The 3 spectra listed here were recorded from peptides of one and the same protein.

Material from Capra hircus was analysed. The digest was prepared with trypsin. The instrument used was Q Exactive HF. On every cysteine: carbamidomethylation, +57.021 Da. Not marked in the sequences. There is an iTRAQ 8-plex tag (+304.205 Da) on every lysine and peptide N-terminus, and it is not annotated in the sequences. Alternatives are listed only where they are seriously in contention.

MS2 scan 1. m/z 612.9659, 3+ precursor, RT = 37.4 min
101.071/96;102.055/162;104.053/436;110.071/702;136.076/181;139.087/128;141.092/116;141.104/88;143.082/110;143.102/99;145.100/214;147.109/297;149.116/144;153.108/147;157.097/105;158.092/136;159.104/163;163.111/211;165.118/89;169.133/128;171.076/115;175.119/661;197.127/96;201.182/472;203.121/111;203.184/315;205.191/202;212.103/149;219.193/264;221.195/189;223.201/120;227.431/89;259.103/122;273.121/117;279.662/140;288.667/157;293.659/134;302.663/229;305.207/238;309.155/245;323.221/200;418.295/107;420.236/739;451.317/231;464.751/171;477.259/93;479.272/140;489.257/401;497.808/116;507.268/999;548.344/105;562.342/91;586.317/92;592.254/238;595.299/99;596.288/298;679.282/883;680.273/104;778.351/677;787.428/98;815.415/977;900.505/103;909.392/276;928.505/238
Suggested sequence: DSPPNLMVSGNMDR
P(correct): 99%
Annotated peaks:
* 175.12 = y1
* 592.25 = y5
* 679.28 = y6
* 778.35 = y7
* 909.39 = y8
* 420.24 = b1
* 507.27 = b2
* 815.42 = b5
* 928.51 = b6
* 158.09 = y1-NH3
* 273.12 = y2-NH3
* 489.26 = b2-H2O
* 586.32 = b3-H2O
* 479.27 = a2
* 787.43 = a5
* 900.51 = a6
* 212.10 = PN internal
* 259.10 = SGN internal
* 309.16 = PPN internal
* 104.05 = immonium M

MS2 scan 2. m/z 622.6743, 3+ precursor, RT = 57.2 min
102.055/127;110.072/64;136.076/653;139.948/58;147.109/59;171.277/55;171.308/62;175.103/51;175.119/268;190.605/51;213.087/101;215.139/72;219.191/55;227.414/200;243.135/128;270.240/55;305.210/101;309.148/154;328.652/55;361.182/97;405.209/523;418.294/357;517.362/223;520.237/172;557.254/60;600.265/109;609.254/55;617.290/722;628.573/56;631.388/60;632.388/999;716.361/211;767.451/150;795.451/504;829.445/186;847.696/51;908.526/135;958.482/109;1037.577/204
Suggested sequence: LVDYLEIVPDTER
P(correct): 99%
Annotated peaks:
* 175.12 = y1
* 405.21 = y3
* 520.24 = y4
* 617.29 = y5
* 309.15 = y5++
* 716.36 = y6
* 829.45 = y7
* 958.48 = y8
* 418.29 = b1
* 517.36 = b2
* 632.39 = b3
* 795.45 = b4
* 908.53 = b5
* 1037.58 = b6
* 600.27 = y5-NH3
* 213.09 = PD internal
* 215.14 = LE-CO internal
* 243.14 = LE internal
* 102.06 = immonium E
* 136.08 = immonium Y
* 305.21 = whole tag

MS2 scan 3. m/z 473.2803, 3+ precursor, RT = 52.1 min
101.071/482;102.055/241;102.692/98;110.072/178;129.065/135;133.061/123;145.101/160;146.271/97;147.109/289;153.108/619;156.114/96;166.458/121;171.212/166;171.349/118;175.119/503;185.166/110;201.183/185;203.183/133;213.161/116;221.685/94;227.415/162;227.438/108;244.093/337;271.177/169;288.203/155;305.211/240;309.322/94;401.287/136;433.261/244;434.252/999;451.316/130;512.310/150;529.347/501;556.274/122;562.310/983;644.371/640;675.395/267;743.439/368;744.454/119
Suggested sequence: EQLVDQLIR
P(correct): 99%
Annotated peaks:
* 175.12 = y1
* 288.20 = y2
* 401.29 = y3
* 529.35 = y4
* 644.37 = y5
* 743.44 = y6
* 434.25 = b1
* 562.31 = b2
* 675.40 = b3
* 271.18 = y2-NH3
* 512.31 = y4-NH3
* 185.17 = LV-CO internal
* 213.16 = LV internal
* 244.09 = DQ internal
* 101.07 = immonium Q
* 102.06 = immonium E
* 305.21 = whole tag

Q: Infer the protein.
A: F-box/WD repeat-containing protein 8 (FBXW8, A0A452FDW9).

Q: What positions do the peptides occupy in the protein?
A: EQLVDQLIR (97-105), LVDYLEIVPDTER (345-357), DSPPNLMVSGNMDR (443-456).

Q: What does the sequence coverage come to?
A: 36 out of 599 residues (6%).